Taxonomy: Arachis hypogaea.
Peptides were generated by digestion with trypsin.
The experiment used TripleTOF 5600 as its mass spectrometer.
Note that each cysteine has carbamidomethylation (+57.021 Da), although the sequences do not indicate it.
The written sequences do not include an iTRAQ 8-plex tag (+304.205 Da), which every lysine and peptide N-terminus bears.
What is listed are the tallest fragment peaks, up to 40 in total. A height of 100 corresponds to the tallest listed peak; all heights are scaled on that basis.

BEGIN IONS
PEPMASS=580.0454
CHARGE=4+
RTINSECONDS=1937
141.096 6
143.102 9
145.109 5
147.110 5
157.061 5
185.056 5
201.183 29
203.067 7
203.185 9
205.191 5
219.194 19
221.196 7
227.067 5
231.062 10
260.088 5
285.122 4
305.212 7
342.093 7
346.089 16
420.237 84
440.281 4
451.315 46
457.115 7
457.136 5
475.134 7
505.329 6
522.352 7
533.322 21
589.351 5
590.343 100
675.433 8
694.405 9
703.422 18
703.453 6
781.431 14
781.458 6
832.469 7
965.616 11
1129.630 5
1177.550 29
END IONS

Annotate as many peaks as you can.
451.315 y(1), 522.352 y(2), 694.405 y(4), 781.431 y(5), 420.237 b(1), 533.322 b(2), 590.343 b(3), 703.422 b(4), 832.469 b(5), 1177.550 b(8), 505.329 a(2), 675.433 a(4), 185.056 int(SD-H2O), 203.067 int(SD), 231.062 int(DD), 260.088 int(SDG), 346.089 int(DDD), 305.212 intact tag

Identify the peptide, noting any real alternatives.
DLGIEDDDIFVSDGAK
Estimated confidence: near certain

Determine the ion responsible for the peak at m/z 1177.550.
m/z 1177.550 is identified as b(8), representing the first 8 residues (DLGIEDDD), charge 1+.